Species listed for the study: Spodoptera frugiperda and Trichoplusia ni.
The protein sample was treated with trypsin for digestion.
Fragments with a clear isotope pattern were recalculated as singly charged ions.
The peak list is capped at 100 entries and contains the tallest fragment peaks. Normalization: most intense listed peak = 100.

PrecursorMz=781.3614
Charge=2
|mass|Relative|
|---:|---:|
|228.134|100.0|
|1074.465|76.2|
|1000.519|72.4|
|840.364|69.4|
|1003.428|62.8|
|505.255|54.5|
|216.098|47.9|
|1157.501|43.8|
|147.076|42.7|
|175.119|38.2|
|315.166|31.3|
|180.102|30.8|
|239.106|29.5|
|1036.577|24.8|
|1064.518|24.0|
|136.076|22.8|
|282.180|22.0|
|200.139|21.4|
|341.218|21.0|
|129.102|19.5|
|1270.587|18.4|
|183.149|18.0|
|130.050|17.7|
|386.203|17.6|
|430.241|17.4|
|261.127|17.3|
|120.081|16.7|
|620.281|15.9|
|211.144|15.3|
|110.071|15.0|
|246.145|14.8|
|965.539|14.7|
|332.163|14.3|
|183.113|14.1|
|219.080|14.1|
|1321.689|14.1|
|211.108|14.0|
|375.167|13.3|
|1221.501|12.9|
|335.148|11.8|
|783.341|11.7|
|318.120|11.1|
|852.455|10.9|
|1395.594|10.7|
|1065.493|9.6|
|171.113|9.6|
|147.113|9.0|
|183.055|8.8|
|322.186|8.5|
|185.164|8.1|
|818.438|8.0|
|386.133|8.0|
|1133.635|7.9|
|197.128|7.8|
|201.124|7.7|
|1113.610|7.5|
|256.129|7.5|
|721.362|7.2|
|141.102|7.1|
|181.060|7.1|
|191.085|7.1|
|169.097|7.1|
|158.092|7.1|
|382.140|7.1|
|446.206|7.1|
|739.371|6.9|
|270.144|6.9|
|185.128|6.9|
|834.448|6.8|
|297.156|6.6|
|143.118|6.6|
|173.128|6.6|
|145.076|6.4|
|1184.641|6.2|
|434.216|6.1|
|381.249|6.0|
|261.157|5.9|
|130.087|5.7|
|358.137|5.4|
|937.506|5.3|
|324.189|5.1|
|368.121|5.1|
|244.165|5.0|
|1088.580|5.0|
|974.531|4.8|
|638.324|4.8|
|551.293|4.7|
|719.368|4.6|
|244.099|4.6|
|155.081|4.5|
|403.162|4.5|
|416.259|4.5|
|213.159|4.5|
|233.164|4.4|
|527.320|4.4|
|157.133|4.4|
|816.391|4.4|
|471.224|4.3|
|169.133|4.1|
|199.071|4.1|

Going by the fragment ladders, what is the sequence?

For the precursor at m/z 781.3614 in charge state 2+, the neutral mass is 1560.708 Da.

Reading the y ions from the C-terminus, with water plus a proton (19.018) as the start:
y1 175.119: +156.101 = R
y2 335.148: +160.029 = C(+57.02)
y3 434.216: +99.068 = V
y4 505.255: +71.039 = A
y5 620.281: +115.026 = D
y6 783.341: +163.060 = Y
y7 840.364: +57.023 = G
y8 1003.428: +163.064 = Y
y9 1074.465: +71.037 = A
y10 1221.501: +147.036 = M(+15.99)
From the final y ion to the full peptide (MH+): 340.21 = a stretch that the mass alone does not identify

With a proton (1.007) as the starting point, the b ladder from the N-terminus reads:
b2 228.134: +227.127 = a gap that fits A + R, or L/I + N, or Q + V (order open)
b3 341.218: +113.084 = L/I

These singly charged ions give only part of the sequence: [gap 227.127]LM[Oxidation]AYGYDAVC[Carbamidomethyl]R. L stands for leucine or isoleucine, which have the same mass.

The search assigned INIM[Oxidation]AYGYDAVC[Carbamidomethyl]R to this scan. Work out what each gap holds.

227.127 Da is IN, whose residues add up to 227.127.
The peptide's calculated mass is 1560.706 Da.

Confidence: confident
Peak assignments: 136.076 Imm-Y; 158.092 y1-NH3; 175.119 y1; 200.139 a2; 211.108 b2-NH3; 228.134 b2; 318.120 y2-NH3; 324.189 b3-NH3; 332.163 IM[Oxidation]A internal; 335.148 y2; 341.218 b3; 375.167 NIM[Oxidation] internal; 382.140 M[Oxidation]AY internal; 434.216 y3; 446.206 NIM[Oxidation]A internal; 471.224 b4-NH3; 505.255 y4; 620.281 y5; 783.341 y6; 840.364 y7; 1003.428 y8; 1074.465 y9; 1157.501 y10-CH4SO; 1221.501 y10; 1270.587 y11-CH4SO